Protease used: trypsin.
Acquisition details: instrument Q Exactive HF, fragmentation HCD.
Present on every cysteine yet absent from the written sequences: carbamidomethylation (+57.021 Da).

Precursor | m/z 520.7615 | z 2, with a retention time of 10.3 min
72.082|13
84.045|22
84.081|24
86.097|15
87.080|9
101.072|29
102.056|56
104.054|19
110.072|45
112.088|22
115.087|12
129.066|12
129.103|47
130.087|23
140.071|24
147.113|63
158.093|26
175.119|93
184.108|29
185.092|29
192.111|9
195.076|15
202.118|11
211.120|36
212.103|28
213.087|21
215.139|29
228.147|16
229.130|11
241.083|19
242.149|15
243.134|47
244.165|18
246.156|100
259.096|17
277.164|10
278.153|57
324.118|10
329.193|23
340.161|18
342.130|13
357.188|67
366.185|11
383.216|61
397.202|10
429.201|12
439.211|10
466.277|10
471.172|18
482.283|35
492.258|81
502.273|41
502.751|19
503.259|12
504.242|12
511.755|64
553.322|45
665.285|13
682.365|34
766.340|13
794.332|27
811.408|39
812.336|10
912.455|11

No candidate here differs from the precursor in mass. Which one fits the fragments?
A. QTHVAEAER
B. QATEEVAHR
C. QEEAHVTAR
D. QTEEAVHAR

Candidate D, QTEEAVHAR. In terms of matched b and y ions, the counts are 4 for A, 4 for B, 3 for C and 9 for D.

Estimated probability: 0.99
What each peak is: y2 = 246.156 | y1 = 175.119 | precursor-H2O(2+) = 511.755 | y3 = 383.216 | imm(E) = 102.056 | imm(H) = 110.072 | y5 = 553.322 | y7 = 811.408 | y4 = 482.283 | y6 = 682.365 | a1 = 101.072 | b2-H2O = 212.103 | y1-NH3 = 158.093 | imm(E-H2O) = 84.045 | imm(R-NH3) = 112.088 | b2-NH3 = 213.087 | b4-NH3 = 471.172 | y2-H2O = 228.147 | b3-NH3 = 342.130 | imm(V) = 72.082 | int(EEAV) = 429.201 | a2 = 202.118 | y8 = 912.455 | y2-NH3 = 229.130 | y3-NH3 = 366.185 | y7-H2O(2+) = 397.202 | y5(2+) = 277.164